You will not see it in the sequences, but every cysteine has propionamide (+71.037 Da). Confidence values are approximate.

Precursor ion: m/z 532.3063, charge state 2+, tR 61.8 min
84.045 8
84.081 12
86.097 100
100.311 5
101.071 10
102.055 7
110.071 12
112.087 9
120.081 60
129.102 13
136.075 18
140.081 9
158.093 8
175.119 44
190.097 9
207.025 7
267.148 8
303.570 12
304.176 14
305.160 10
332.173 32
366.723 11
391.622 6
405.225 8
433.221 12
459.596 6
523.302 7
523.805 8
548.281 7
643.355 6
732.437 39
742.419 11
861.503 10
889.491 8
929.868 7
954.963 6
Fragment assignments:
| m/z | ion |
|---|---|
| 175.12 | y1 +R |
| 732.44 | y6 |
| 366.72 | y6++ |
| 332.17 | b2 +[Formyl]-FR |
| 643.36 | b5 +PTL |
| 742.42 | b6 +V |
| 889.49 | b7 +F |
| 158.09 | y1-NH3 |
| 305.16 | y2-NH3 |
| 304.18 | a2 |
| 523.30 | precursor-H2O++ |
| 86.10 | immonium L/I |
| 112.09 | immonium R-NH3 |
| 120.08 | immonium F |
| 523.81 | precursor-H2O++ 13C |
Call: [Formyl]-FRPTLVFR (fair, 75%)
Observed mass: 1062.598 Da

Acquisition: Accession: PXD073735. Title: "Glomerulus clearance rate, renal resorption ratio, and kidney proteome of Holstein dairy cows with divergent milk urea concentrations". Organism: Bos taurus. Conditions of this sample: strain: German Holstein; material: kidney cortex and medulla; medium: total mixed ration, 15% crude protein. Protease: trypsin. The measurements were made on Q Exactive HF.